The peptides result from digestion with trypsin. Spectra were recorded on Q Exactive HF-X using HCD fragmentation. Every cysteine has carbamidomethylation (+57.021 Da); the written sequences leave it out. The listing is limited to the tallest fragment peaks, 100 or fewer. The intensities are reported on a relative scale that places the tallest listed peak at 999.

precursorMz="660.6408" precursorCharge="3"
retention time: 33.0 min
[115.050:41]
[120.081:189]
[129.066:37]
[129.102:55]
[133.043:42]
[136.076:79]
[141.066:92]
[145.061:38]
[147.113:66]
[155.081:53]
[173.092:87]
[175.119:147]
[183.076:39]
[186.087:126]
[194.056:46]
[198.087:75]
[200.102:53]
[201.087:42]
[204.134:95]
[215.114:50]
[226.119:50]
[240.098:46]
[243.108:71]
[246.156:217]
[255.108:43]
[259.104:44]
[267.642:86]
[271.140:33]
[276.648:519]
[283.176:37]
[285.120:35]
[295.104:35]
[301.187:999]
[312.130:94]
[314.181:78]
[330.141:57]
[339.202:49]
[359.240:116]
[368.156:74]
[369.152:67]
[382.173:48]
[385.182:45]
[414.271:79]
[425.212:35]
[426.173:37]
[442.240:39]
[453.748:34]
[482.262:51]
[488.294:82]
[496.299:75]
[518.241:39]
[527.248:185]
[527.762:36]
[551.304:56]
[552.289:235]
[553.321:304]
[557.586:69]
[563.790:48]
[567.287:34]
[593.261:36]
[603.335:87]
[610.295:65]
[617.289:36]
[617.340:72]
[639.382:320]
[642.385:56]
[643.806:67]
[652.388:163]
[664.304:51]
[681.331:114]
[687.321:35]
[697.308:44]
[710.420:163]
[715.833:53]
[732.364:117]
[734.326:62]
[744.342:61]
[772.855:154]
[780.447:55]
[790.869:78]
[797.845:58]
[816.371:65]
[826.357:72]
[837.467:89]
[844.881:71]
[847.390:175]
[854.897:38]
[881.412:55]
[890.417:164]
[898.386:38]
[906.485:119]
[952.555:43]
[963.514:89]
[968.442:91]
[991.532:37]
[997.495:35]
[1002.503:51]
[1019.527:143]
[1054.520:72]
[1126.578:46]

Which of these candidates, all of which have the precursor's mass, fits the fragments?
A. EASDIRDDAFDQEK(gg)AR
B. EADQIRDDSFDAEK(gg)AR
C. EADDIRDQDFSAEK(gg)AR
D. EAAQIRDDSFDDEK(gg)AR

Answer: D

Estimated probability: 0.99
Fragment assignments:
246.156,y2
120.081,imm. F
847.390,y6
890.417,y14(2+)
175.119,y1
732.364,y5
968.442,b9-18
173.092,a2
488.294,y3
790.869,y12(2+)
617.340,y4
734.326,y11(2+)
881.412,b8-18
382.173,b4-18
201.087,b2
183.076,b2-18
854.897,y13(2+)